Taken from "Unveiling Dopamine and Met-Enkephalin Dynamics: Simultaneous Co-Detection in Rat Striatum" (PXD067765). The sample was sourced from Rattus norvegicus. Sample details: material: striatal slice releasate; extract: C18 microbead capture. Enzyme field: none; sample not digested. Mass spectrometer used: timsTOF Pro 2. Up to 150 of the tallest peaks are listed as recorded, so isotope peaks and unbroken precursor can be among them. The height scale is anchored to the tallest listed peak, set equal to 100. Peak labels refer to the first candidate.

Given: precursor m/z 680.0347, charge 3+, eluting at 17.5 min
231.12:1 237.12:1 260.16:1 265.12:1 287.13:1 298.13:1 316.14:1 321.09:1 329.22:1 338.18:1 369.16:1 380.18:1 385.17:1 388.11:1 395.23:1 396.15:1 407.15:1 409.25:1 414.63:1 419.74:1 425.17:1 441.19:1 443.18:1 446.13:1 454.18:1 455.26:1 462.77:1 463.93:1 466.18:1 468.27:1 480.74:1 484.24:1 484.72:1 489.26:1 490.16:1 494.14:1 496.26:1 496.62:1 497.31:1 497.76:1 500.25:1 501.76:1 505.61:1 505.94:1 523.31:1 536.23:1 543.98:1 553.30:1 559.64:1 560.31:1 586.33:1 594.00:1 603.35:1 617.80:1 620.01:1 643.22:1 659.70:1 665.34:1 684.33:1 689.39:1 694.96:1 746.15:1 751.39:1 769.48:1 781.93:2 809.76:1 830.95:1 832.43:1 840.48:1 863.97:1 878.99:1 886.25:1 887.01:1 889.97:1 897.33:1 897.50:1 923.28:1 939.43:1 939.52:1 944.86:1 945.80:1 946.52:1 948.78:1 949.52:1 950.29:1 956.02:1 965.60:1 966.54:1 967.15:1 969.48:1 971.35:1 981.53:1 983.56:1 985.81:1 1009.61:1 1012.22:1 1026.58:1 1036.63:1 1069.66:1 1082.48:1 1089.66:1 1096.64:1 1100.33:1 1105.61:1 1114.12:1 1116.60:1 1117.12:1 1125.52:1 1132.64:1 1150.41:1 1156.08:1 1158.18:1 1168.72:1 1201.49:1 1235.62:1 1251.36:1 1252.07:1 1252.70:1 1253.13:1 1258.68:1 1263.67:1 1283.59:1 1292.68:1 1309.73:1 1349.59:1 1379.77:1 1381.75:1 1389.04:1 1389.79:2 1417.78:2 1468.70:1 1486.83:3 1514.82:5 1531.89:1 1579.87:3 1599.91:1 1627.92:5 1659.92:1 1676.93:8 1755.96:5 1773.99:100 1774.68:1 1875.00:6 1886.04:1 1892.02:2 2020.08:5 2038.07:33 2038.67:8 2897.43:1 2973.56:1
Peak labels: 260.16 -> y_2 +LQ, 484.24 -> y_4 +SH, 684.33 -> y_6 +AE, 1379.77 -> y_12, 1579.87 -> y_14 +SL, 1676.93 -> y_15 +P, 559.64 -> y_15 3+, 1773.99 -> y_16 +P, 1875.00 -> y_17 +T, 265.12 -> b_2 +YT, 889.97 -> b_16 2+, 1892.02 -> b_17 +L, 946.52 -> b_17 2+, 380.18 -> y_3-NH3, 781.93 -> y_14-NH3 2+, 1659.92 -> y_15-NH3, 1755.96 -> y_16-H2O, 878.99 -> y_16-NH3 2+, 939.52 -> b_9-H2O, 237.12 -> a_2, 2038.07 -> precursor, 329.22 -> internal SLK, 338.18 -> internal SHL, 425.17 -> internal AESH, 455.26 -> internal AVQR, 497.31 -> internal VQRI, 523.31 -> internal PPSLK
Leading candidate: YTPPSLKAVQRIAESHLQ
How sure: 90%
Other candidates: none close
Modifications: none | Formula: C91H148N26O27 | Intensity explained: 69% | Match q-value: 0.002 | Source protein: Protein phosphatase 1 regulatory subunit 1B (Ppp1r1b, Q6J4I0) | Precursor neutral mass: 2037.082 Da | Residues whose order the peaks leave open: S5-L6, K7-I12, A13-E14, S15-H16